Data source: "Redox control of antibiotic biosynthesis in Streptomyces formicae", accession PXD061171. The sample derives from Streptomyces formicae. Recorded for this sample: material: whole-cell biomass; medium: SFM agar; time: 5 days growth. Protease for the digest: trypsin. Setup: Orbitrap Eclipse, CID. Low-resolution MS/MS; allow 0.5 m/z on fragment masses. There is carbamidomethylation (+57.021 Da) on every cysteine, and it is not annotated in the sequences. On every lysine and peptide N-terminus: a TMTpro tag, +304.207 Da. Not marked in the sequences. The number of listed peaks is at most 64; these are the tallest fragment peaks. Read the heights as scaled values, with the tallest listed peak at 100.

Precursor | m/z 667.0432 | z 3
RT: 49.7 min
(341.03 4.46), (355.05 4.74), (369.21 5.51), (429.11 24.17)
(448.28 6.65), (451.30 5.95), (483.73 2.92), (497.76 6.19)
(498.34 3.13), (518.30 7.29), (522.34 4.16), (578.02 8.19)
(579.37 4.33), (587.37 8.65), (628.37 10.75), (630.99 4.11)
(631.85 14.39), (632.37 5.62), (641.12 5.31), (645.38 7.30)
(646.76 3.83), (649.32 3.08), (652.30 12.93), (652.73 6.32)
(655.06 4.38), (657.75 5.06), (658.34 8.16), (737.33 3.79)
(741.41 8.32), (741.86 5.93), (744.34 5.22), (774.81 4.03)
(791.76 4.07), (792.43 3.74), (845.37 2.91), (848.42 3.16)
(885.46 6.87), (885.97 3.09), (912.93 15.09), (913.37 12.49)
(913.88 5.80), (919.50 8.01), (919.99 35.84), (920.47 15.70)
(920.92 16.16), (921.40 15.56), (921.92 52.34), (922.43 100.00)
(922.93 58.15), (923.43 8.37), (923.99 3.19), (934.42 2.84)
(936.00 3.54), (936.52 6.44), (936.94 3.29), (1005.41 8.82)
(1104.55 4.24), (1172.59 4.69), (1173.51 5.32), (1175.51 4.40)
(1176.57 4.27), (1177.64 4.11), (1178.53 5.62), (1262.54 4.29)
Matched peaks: 518.30 is y4, 744.34 is y6 +PE, 845.37 is y7 +T, 1005.41 is y8 +C, 1104.55 is y9 +V, 1262.54 is y11 +GT, 631.85 is y11++, 578.02 is b5++, 628.37 is b6++ +T, 741.41 is b8++ +PE, 912.93 is b11++ +TIE
Best hit: KGTVCTPETIER, probability 0.90
Chemical formula: C73[13C]14H149N19[15N]4O27S
Precursor mass error: +0.6 ppm
Matched intensity: 14%
Bond coverage: 7 of 11
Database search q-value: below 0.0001
Species: Streptomyces formicae
Precursor neutral mass: 1998.108 Da
Order taken from the database: G2-T3, P7-E8, T9-E11